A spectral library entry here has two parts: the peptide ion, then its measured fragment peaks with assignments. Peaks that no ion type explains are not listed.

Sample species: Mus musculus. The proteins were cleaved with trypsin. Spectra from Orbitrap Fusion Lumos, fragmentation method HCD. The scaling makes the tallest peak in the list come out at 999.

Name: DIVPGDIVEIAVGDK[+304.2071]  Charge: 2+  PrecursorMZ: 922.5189
201.12 (582) a2
229.12 (503) b2
270.11 (999) internal PGD
305.22 (191) intact tag
328.19 (77) b3
383.19 (485) internal PGDI
451.32 (625) y1
454.27 (147) a5
482.26 (267) b5
566.35 (252) y2
611.30 (343) internal PGDIVE
623.37 (779) y3
710.37 (95) b7
722.44 (565) y4
793.47 (738) y5
906.56 (284) y6
1035.60 (175) y7
1036.60 (204) y7 M+1
1134.67 (91) y8
1135.67 (120) y8 M+1
Match probability: 99%

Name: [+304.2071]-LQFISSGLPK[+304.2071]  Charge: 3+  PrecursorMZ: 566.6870
120.08 (159) F immonium
201.12 (23) internal IS
214.08 (47) internal SSG-H2O
232.09 (15) internal SSG
274.69 (337) y2(2+)
305.21 (81) intact tag
330.18 (17) internal FIS-H2O
348.19 (13) internal FIS
390.30 (19) a1
418.30 (135) b1
451.32 (310) y1
518.36 (15) a2
530.36 (14) y2-H2O
546.36 (418) b2
548.37 (999) y2
661.46 (18) y3
665.43 (69) a3
676.40 (12) b3-NH3
693.43 (678) b3
718.48 (28) y4
778.52 (22) a4
805.51 (21) y5
806.51 (160) b4
875.53 (25) b5-H2O
892.55 (35) y6
893.54 (52) b5
962.56 (22) b6-H2O
980.58 (30) b6
1009.60 (11) a7
1019.59 (90) b7-H2O
1037.60 (212) b7
1122.69 (15) a8
1150.68 (21) b8
Match probability: 99%

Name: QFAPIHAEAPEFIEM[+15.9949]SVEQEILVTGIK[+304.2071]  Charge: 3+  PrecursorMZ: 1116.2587
110.07 (71) H immonium
120.08 (141) F immonium
159.11 (37) internal SV-CO
187.11 (39) internal SV
201.12 (38) internal VT
217.06 (76) internal M[+15.9949]S-H2O
227.10 (96) internal PE
229.12 (37) internal VE
235.08 (49) internal M[+15.9949]S
240.10 (147) internal EQ-H2O
243.13 (85) internal IE
248.14 (68) a2
258.11 (188) internal EQ
258.12 (46) b2-H2O
259.07 (106) internal EM[+15.9949]-H2O
276.13 (56) b2
277.09 (59) internal EM[+15.9949]
305.21 (115) intact tag
329.16 (36) b3-H2O
330.14 (40) b3-NH3
334.14 (62) internal M[+15.9949]SV
338.15 (50) internal HAE
347.17 (98) b3
369.14 (107) internal EQE-H2O
371.19 (68) internal QEI
374.17 (94) internal PEF
387.15 (110) internal EQE
409.18 (77) internal HAEA
419.24 (46) internal APIH
451.32 (903) y1
487.25 (43) internal PEFI
548.28 (90) internal PIHAE
564.40 (292) y2
587.29 (74) b11-H2O(2+)
596.29 (40) b11(2+)
616.30 (71) internal PEFIE
619.32 (168) internal PIHAEA
621.43 (765) y3
660.82 (56) b12-H2O(2+)
669.83 (77) b12(2+)
677.34 (93) b6-NH3
694.36 (82) b6
704.46 (67) y4-H2O
722.47 (999) y4
726.37 (78) b13(2+)
748.38 (77) b7-NH3
765.40 (51) b7
821.54 (476) y5
876.44 (86) b8-H2O
877.42 (203) b8-NH3
894.45 (63) b8
934.63 (381) y6
947.47 (83) b9-H2O
948.46 (331) b9-NH3
965.49 (185) b9
1047.71 (124) y7
1174.56 (135) b11-NH3
1176.75 (41) y8
1191.57 (73) b11
1321.62 (122) b12-NH3
1338.65 (79) b12
1434.71 (71) b13-NH3
1451.73 (110) b13
Match probability: 99%